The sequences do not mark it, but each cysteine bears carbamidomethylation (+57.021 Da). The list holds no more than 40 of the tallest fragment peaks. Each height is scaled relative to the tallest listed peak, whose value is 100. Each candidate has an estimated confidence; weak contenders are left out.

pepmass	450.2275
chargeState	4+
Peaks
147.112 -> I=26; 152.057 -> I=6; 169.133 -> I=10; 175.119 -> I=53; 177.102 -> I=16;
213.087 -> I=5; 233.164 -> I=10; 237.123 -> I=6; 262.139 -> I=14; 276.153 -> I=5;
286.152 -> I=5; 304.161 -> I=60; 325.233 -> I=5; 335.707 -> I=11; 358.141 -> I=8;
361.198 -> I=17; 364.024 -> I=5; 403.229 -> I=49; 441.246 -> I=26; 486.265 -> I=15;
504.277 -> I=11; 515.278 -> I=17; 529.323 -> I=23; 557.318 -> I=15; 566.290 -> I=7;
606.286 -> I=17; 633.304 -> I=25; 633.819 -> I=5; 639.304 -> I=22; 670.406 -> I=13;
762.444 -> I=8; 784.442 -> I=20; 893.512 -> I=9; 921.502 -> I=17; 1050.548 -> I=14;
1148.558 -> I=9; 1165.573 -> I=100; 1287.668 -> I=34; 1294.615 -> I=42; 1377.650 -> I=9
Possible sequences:
1. GFRPVLNHEDETVER (99%)
Modifications: none
Theoretical neutral mass: 1796.8806 Da
Precursor mass error: +0.2 ppm
From protein: histone acetyltransferase (pcaf-1, Q9N3S7)
Protein positions: 29-43
Labelled peaks: 175.119 is y1 | 177.102 is a2 | 286.152 is y2-H2O | 304.161 is y2 | 335.707 is b6²⁺ | 361.198 is b3 | 403.229 is y3 | 486.265 is y4-H2O | 504.277 is y4 | 529.323 is a5 | 557.318 is b5 | 639.304 is b11-NH3²⁺ | 670.406 is b6 | 784.442 is b7 | 893.512 is a8 | 921.502 is b8 | 1050.548 is b9 | 1165.573 is b10 | 1294.615 is b11 | 1377.650 is b12-H2O

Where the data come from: Species sampled: Caenorhabditis elegans. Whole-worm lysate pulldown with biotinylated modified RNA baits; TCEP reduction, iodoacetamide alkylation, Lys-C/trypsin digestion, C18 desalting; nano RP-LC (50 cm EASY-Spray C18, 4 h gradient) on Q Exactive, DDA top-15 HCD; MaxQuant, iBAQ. Sample conditions: material: whole worm lysate, RNA bait pulldown; time: gravid adult; medium: NGM plates with E. coli HB101. The protease used was trypsin. Run on Q Exactive. The peak lists were processed by MaxQuant, which moves fragments of known charge to their 1+ m/z.